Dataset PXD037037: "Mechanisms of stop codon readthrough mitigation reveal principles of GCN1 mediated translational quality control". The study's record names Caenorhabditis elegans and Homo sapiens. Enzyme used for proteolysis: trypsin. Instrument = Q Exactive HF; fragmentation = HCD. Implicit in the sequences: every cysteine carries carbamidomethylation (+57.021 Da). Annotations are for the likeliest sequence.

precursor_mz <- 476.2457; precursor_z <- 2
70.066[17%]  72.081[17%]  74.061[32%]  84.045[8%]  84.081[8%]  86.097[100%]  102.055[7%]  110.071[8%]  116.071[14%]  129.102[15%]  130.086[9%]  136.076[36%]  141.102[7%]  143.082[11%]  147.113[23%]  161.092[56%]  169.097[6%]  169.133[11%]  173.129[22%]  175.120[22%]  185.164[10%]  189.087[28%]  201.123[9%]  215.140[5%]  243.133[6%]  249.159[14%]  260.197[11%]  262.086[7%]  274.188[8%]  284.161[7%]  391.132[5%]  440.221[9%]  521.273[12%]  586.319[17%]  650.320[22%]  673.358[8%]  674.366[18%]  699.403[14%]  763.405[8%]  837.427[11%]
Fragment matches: y1 +K (147.113), y2 +I (260.197), y4 +NM(ox) (521.273), y5 +E (650.320), y6 +L (763.405), b2 +TS (189.087), y1-18 (129.102), y1-17 (130.086), y5-64 (586.319), y6-64 (699.403), b3-18 (284.161), a1 (74.061), a2 (161.092), int(SL-28) (173.129), int(SL) (201.123), int(LE-28) (215.140), int(LE) (243.133), int(NM(ox)) (262.086), immonium E-18 (84.045), immonium K-17 (84.081), immonium L/I (86.097), immonium E (102.055)
Potential peptides: {"TSLENM(ox)IK": "99%"}
PTMs: oxidation on M6
Chemical formula: C39H70N10O15S
Monoisotopic mass: 950.4743 Da
Intensity explained: 65%
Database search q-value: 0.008
Protein: Annexin (nex-2, Q27512)
Protein positions: 470-477
Protein's organism: Caenorhabditis elegans